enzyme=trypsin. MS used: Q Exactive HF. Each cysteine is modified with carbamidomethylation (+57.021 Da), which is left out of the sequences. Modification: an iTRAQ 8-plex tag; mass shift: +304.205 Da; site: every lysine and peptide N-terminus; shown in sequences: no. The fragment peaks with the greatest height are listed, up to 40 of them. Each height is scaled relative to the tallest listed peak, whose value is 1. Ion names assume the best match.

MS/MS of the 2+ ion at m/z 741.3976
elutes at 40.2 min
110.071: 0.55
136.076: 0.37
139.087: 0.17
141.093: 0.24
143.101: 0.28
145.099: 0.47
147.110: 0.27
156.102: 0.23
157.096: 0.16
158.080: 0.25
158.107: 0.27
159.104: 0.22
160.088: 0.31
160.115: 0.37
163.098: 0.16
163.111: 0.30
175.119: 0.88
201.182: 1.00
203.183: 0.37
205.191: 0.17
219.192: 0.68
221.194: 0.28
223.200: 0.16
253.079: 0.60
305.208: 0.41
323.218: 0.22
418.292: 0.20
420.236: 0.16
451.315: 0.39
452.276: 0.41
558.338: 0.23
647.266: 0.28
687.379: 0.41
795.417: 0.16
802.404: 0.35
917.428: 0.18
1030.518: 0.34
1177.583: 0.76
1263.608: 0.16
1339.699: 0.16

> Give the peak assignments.
* 175.119 = y1
* 558.338 = y5
* 687.379 = y6
* 802.404 = y7
* 917.428 = y8
* 1030.518 = y9
* 452.276 = b1
* 795.417 = b4

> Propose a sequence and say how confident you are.
FLDDEGQVVR 0.99

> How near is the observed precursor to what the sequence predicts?
The theoretical value, m/z 741.3987, yields a relative error of -1.5 ppm.